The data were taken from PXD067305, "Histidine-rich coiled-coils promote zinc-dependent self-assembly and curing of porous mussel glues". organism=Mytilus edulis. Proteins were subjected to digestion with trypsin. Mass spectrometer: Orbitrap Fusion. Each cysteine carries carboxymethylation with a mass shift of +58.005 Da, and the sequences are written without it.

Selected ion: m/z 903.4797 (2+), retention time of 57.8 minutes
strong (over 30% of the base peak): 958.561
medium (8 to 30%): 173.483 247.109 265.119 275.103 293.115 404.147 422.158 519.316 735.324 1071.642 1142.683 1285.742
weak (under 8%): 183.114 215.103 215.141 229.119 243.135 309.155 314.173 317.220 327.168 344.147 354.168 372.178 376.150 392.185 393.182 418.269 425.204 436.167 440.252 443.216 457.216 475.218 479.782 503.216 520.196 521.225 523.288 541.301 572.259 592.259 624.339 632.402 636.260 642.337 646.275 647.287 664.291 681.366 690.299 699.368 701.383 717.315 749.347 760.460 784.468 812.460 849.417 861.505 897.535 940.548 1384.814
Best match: EYEVE(me)AIPTQITTGLK
Chance of being right: 0.90
Modifications: methylation on E5; Chemical formula: C81H132N18O28; Theoretical neutral mass: 1804.9458 Da; Share of listed intensity explained: 81%; Bonds covered: 12 of 15; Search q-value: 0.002; Protein match: Uncharacterized protein (MEDL_7520, A0A8S3QCA1); Precursor neutral mass: 1804.945 Da; Stretches of unproven order: E1-Y2, G14-K16
Marked peaks: 215.10 = internal E(me)A, 215.14 = internal IT, 229.12 = internal EV, 243.14 = internal VE(me), 265.12 = a2, 275.10 = b2-H2O, 293.12 = b2, 309.16 = internal PTQ-H2O, 314.17 = internal VE(me)A, 317.22 = y3, 327.17 = internal PTQ, 354.17 = internal EVE(me)-H2O, 372.18 = internal EVE(me), 392.19 = internal YEV, 404.15 = b3-H2O, 418.27 = y4, 422.16 = b3, 440.25 = internal IPTQ, 443.22 = internal EVE(me)A, 479.78 = y9++, 503.22 = b4-H2O, 519.32 = y5, 521.23 = b4, 541.30 = internal PTQIT, 632.40 = y6, 646.28 = b5-H2O, 664.29 = b5, 717.32 = b6-H2O, 735.32 = b6, 760.46 = y7, 861.51 = y8, 940.55 = y9-H2O, 958.56 = y9, 1071.64 = y10, 1142.68 = y11, 1285.74 = y12, 1384.81 = y13